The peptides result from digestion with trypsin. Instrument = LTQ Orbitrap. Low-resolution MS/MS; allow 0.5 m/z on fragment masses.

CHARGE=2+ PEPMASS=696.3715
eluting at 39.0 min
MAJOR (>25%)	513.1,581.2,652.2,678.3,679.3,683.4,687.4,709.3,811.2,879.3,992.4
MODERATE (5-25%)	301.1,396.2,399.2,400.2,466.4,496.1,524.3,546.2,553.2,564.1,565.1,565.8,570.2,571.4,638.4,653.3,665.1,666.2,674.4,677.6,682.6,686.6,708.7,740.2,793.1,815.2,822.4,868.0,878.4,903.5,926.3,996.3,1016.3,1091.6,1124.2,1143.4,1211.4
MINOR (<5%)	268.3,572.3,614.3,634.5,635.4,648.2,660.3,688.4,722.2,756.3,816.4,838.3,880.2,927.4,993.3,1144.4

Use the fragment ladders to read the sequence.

The precursor ion at m/z 696.3715 carries charge 2+, so its neutral mass is 1390.728 Da.

y series read C-terminus first; origin at water plus a proton (19.018):
y? 396.2: +377.2 = an unread stretch
y? 524.3: +128.1 = K/Q
y? 581.2: +56.9 = G
y? 652.2: +71.0 = A
y? 709.3: +57.1 = G
y? 822.4: +113.1 = L/I
y? 879.3: +56.9 = G
y? 992.4: +113.1 = L/I
y? 1091.6: +99.2 = V
What remains between the final y ion and the whole peptide (MH+)? 300.1 = a gap that may be H + Y, or N + W (this step gives no order)

b series | from N-terminus | start H+ (1.007):
b? 301.1: +300.1 = a gap that may be H + Y, or N + W (this step gives no order)
b? 400.2: +99.1 = V
b? 513.1: +112.9 = L/I
b? 570.2: +57.1 = G
b? 683.4: +113.2 = L/I
b? 740.2: +56.8 = G
b? 811.2: +71.0 = A
b? 996.3: +185.1 = a gap that may be A + N, or G + K/Q (this step gives no order)
b? 1124.2: +127.9 = K/Q
b? 1211.4: +87.2 = S
Subtract the last b ion from the whole peptide (MH+, less water): 162.3 = an unread stretch

Combined: (300.1 Da)VLGLGAG(K/Q)(K/Q)S(162.3 Da). These steps give only the mass of each gap. L is written for L/I.

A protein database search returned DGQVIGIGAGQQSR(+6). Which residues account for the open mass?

DGQ accounts for the 300.1 gap (calc. 300.107).
R(+6) accounts for the 162.3 gap (calc. 162.121).
The peptide's calculated mass is 1390.726 Da.

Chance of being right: 99%
Assigned peaks: {"y3": 396.2, "y4": 524.3, "y5": 581.2, "y6": 652.2, "y7": 709.3, "y8": 822.4, "y9": 879.3, "y10": 992.4, "y11": 1091.6, "y11^2": 546.2, "b3": 301.1, "b4": 400.2, "b5": 513.1, "b6": 570.2, "b7": 683.4, "b8": 740.2, "b9": 811.2, "b11": 996.3, "b12": 1124.2, "b13": 1211.4, "y5-17": 564.1, "b5-17": 496.1, "b6-17": 553.2, "b7-18": 665.1, "b7-17": 666.2, "b8-18": 722.2, "b9-18": 793.1, "precursor-18^2": 687.4, "y5-17 isotope": 565.1, "y6 isotope": 653.3, "y9 isotope": 880.2, "y10 isotope": 993.3}